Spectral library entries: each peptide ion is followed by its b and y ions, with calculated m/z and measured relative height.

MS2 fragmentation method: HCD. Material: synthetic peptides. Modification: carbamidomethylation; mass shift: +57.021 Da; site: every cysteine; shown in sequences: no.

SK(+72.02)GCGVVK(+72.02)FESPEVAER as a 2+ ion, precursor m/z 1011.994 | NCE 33
175.119 (48) y(1) / 288.155 (41) b(2) / 304.162 (7) y(2) / 345.177 (33) b(3) / 375.199 (26) y(3) / 474.267 (17) y(4) / 562.229 (6) b(5) / 700.362 (65) y(6) / 787.394 (70) y(7) / 824.898 (5) b(14)^2 /
916.437 (49) y(8) / 1063.505 (100) y(9) / 1263.622 (86) y(10) / 1362.690 (70) y(11) / 1461.758 (5) y(12) / 1518.780 (19) y(13)

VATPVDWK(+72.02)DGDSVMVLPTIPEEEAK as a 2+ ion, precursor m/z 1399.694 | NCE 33
147.113 (3) y(1) / 171.113 (3) b(2) / 272.160 (5) b(3) / 347.193 (7) y(3) / 476.235 (6) y(4) / 702.330 (100) y(6) / 815.415 (5) y(7) / 1013.515 (57) y(9) / 1015.504 (7) y(18)^2 / 1126.599 (20) y(10) /
1356.708 (6) y(12)

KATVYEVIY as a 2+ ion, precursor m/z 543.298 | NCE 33
182.081 (89) y(1) / 200.139 (17) b(2) / 295.165 (23) y(2) / 301.187 (6) b(3) / 400.255 (16) b(4) / 563.319 (16) b(5) / 692.361 (74) b(6) / 791.430 (100) b(7) / 904.514 (21) b(8)

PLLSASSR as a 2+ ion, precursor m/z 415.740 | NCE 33
175.119 (60) y(1) / 211.144 (36) b(2) / 262.151 (2) y(2) / 349.183 (3) y(3) / 420.220 (9) y(4) / 507.252 (50) y(5) / 620.336 (100) y(6) / 733.420 (45) y(7)

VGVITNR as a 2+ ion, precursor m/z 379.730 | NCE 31
157.097 (27) b(2) / 175.119 (16) y(1) / 252.150 (2) y(4)^2 / 256.166 (16) b(3) / 289.162 (5) y(2) / 301.685 (3) y(5)^2 / 330.195 (1) y(6)^2 / 369.250 (1) b(4) / 390.210 (53) y(3) / 470.297 (1) b(5) /
503.294 (86) y(4) / 584.340 (1) b(6) / 602.362 (29) y(5) / 659.383 (100) y(6)

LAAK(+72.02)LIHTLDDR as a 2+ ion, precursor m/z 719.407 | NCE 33
175.119 (33) y(1) / 185.128 (27) b(2) / 256.166 (8) b(3) / 290.146 (79) y(2) / 378.685 (7) y(6)^2 / 405.173 (8) y(3) / 435.227 (3) y(7)^2 / 456.282 (41) b(4) / 491.769 (5) y(8)^2 / 518.257 (10) y(4) /
569.366 (25) b(5) / 591.828 (16) y(9)^2 / 619.305 (40) y(5) / 627.346 (29) y(10)^2 / 662.865 (18) y(11)^2 / 682.450 (7) b(6) / 756.363 (100) y(6) / 819.509 (9) b(7) / 869.448 (85) y(7) / 920.556 (5) b(8) /
982.532 (74) y(8) / 1033.641 (1) b(9) / 1148.667 (19) b(10) / 1182.648 (18) y(9) / 1253.685 (24) y(10) / 1263.694 (5) b(11) / 1324.722 (4) y(11)

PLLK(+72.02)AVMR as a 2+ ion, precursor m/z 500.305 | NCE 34
175.119 (14) y(1) / 211.144 (37) b(2) / 306.159 (5) y(2) / 324.228 (8) b(3) / 338.694 (2) y(5)^2 / 395.236 (3) y(6)^2 / 405.228 (6) y(3) / 451.778 (1) y(7)^2 / 476.265 (31) y(4) / 524.344 (2) b(4) /
595.381 (3) b(5) / 676.381 (49) y(5) / 694.450 (1) b(6) / 789.465 (100) y(6) / 902.549 (44) y(7)